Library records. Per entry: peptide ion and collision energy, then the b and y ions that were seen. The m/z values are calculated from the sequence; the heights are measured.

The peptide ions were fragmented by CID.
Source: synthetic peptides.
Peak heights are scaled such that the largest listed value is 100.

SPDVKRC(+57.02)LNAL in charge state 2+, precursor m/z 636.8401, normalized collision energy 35
[1141.578, 0.2] b10
[1088.588, 2.7] y9
[1070.541, 1.1] b9
[973.561, 6.9] y8
[956.498, 7.3] b8
[874.493, 11.3] y7
[843.414, 2.0] b7
[746.398, 11.2] y6
[683.383, 2.7] b6
[593.324, 10.7] y10^2
[590.297, 1.7] y5
[571.293, 100.0] b10^2
[544.798, 30.8] y9^2
[535.774, 10.7] b9^2
[527.282, 13.6] b5
[487.284, 28.2] y8^2
[478.753, 8.0] b8^2
[437.750, 1.7] y7^2
[422.211, 1.1] b7^2
[399.187, 5.5] b4
[342.195, 0.2] b6^2
[317.182, 1.3] y3
[300.119, 10.0] b3
[264.145, 0.3] b5^2
[203.139, 0.4] y2
[185.092, 0.8] b2

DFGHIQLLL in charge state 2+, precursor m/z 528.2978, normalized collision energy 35
[924.494, 15.6] b8
[811.410, 12.0] b7
[793.493, 1.0] y7
[698.326, 4.6] b6
[599.413, 0.3] y5
[570.267, 0.7] b5
[486.329, 0.5] y4
[470.784, 0.4] y8^2
[462.751, 100.0] b8^2
[457.183, 0.3] b4
[406.208, 2.8] b7^2
[397.250, 2.8] y7^2
[358.270, 3.1] y3
[320.124, 0.1] b3
[263.103, 0.3] b2
[245.186, 4.9] y2
[229.095, 0.4] b4^2

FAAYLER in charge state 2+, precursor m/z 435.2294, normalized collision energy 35
[722.383, 9.0] y6
[695.340, 1.5] b6
[651.346, 100.0] y5
[580.309, 32.2] y4
[566.297, 3.4] b5
[453.213, 5.5] b4
[417.246, 22.8] y3
[361.695, 0.5] y6^2
[326.177, 2.3] y5^2
[304.162, 6.8] y2
[290.150, 16.8] b3
[219.113, 50.7] b2
[175.119, 1.9] y1

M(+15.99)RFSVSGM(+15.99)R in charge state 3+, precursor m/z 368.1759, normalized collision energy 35
[724.345, 0.4] b6
[652.308, 0.1] y6
[637.313, 22.9] b5
[565.276, 2.2] y5
[538.244, 14.2] b4
[478.243, 0.8] y8^2
[466.208, 100.0] y4
[464.704, 2.1] b8^2
[451.212, 3.6] b3
[400.192, 0.6] y7^2
[391.187, 1.9] b7^2
[379.176, 28.6] y3
[362.676, 54.2] b6^2
[326.658, 2.1] y6^2
[322.154, 5.2] y2
[319.160, 21.9] b5^2
[304.144, 1.5] b2
[283.142, 6.9] y5^2
[269.626, 5.3] b4^2
[233.608, 55.2] y4^2
[226.110, 0.9] b3^2
[190.092, 1.5] y3^2
[175.119, 2.0] y1
[161.581, 0.2] y2^2

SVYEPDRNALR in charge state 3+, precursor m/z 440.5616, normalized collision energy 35
[961.437, 0.1] b8
[629.384, 0.1] y5
[616.823, 0.2] y10^2
[576.266, 3.0] b5
[567.289, 100.0] y9^2
[485.757, 2.8] y8^2
[481.222, 0.2] b8^2
[479.214, 0.6] b4
[473.283, 0.1] y4
[424.201, 0.3] b7^2
[421.236, 2.2] y7^2
[359.240, 1.0] y3
[350.171, 0.4] b3
[315.196, 0.4] y5^2
[288.203, 0.1] y2
[237.145, 0.1] y4^2
[187.108, 7.6] b2
[180.124, 0.1] y3^2